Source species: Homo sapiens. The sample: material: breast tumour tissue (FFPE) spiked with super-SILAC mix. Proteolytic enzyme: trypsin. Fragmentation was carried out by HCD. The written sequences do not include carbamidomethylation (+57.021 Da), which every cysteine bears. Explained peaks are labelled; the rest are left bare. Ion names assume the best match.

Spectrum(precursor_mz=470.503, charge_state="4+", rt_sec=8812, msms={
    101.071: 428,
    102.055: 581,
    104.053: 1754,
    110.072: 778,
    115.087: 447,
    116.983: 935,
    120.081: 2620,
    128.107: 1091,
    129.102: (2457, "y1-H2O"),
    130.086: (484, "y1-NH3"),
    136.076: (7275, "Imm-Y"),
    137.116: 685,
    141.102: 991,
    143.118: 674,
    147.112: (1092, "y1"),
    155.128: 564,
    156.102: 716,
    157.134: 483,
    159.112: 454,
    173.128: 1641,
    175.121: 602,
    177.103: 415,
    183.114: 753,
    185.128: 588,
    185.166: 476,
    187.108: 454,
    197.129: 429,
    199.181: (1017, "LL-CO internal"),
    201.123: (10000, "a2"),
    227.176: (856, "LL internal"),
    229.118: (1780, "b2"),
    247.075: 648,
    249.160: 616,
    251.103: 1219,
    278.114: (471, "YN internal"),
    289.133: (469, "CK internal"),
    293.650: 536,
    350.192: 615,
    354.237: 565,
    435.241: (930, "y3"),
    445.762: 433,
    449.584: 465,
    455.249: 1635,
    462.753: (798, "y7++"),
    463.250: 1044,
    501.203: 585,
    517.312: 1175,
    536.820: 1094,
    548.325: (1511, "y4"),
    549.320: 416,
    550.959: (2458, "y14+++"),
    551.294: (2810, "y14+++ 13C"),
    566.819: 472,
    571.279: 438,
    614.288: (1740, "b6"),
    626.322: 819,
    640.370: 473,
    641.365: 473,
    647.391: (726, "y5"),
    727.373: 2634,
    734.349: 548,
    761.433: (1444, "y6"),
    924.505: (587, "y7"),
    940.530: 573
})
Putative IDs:
1. DLGGRDDLLYNVICKK, 0.98
Molecular formula: C81H135N23O26S
Monoisotopic mass: 1877.9669 Da
Intensity explained: 52%